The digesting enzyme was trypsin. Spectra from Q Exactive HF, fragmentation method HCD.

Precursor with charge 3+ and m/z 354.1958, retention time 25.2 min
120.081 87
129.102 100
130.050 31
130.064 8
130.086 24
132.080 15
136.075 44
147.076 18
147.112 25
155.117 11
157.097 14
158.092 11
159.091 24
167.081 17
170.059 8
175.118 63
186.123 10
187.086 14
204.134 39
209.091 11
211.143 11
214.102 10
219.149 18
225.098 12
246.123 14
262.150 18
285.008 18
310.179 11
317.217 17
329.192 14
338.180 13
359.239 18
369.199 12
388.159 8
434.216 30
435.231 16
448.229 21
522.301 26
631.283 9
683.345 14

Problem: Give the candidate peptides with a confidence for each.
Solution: DKYSHLIGK
Chance of being right: 95%
Next best: none found

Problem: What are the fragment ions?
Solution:
ion	m/z
y(1)-H2O	129.102
immonium Y	136.075
y(2)	204.134
y(1)	147.112
y(1)-NH3	130.086
y(3)	317.217
y(2)-H2O	186.123
b(5)	631.283